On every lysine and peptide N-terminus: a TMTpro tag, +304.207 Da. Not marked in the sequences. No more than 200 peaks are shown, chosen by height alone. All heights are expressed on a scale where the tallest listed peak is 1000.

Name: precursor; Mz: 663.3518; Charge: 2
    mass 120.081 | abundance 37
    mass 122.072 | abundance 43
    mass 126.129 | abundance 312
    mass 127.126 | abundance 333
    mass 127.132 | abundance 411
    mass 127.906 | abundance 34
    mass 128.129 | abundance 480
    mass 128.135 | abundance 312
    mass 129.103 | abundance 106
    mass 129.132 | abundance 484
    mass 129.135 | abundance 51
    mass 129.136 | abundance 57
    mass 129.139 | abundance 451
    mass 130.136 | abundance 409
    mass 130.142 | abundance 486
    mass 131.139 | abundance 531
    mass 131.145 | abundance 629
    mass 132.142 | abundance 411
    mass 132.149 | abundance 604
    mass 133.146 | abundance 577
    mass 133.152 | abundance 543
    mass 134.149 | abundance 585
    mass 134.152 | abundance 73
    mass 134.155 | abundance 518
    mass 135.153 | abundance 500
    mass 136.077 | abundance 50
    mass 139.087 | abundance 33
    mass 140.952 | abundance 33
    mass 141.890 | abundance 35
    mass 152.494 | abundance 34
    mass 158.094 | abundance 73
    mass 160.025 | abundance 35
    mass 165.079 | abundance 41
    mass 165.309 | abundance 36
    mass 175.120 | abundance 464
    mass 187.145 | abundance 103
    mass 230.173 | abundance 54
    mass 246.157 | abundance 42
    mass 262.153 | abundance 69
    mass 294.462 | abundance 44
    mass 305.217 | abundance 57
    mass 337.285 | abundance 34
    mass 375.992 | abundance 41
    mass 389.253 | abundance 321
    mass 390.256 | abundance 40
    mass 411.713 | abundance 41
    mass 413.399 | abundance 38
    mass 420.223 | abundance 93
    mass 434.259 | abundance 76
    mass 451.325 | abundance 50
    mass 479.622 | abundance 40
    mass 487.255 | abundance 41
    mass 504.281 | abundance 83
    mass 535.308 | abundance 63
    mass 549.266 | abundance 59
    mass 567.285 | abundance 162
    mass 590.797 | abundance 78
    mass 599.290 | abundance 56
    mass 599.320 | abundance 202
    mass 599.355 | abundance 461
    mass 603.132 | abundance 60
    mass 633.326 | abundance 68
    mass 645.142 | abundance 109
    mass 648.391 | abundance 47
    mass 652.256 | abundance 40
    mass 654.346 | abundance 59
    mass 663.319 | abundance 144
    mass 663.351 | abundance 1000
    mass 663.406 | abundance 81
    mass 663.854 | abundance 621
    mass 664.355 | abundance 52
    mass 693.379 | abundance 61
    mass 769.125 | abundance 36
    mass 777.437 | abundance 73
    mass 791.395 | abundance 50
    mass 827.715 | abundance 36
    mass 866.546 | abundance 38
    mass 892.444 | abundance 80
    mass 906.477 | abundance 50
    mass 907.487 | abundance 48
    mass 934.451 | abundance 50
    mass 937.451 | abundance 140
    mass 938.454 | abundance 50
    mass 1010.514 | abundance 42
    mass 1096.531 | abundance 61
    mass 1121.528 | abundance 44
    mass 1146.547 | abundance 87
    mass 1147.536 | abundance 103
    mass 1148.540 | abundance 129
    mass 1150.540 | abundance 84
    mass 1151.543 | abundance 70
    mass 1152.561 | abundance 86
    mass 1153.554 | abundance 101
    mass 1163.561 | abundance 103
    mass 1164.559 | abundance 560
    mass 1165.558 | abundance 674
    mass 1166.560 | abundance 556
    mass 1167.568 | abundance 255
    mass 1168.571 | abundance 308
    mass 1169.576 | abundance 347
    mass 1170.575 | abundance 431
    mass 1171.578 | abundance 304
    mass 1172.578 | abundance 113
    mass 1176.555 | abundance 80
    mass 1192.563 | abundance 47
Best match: ETLEEGTSR
Chance of being right: 98%
Modifications: only the fixed ones
Formula: C48[13C]7H93N13[15N]2O22
Error: +7.2 ppm
Matched intensity: 60%
Taxon: Mus musculus
Neutral mass: 1324.689 Da
Assignments: [(663.351, "precursor(2+)"), (131.145, "reporter ion"), (663.854, "precursor(2+)+i"), (132.149, "reporter ion"), (134.149, "reporter ion"), (133.146, "reporter ion"), (133.152, "reporter ion"), (131.139, "reporter ion"), (134.155, "reporter ion"), (135.153, "reporter ion"), (130.142, "reporter ion"), (129.132, "reporter ion"), (128.129, "reporter ion"), (175.120, "y1"), (129.139, "reporter ion"), (127.132, "reporter ion"), (132.142, "reporter ion"), (130.136, "reporter ion"), (127.126, "reporter ion"), (126.129, "reporter ion"), (128.135, "reporter ion"), (420.223, "y4"), (892.444, "y8"), (434.259, "b1"), (158.094, "y1-NH3"), (134.152, "reporter ion"), (777.437, "b4"), (262.153, "y2"), (535.308, "b2"), (549.266, "y5"), (654.346, "precursor-H2O(2+)"), (129.136, "reporter ion"), (305.217, "intact tag"), (664.355, "precursor(2+)+2i"), (129.135, "reporter ion"), (906.477, "b5"), (791.395, "y7"), (907.487, "b5+i"), (648.391, "b3")]

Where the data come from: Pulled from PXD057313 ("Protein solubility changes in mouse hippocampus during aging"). Sample origin: Mus musculus. The sample: run type: fraction series; material: hippocampus; fraction: 13. The enzyme used for digestion was trypsin. Mass spectrometer Orbitrap Exploris 480, fragmentation HCD.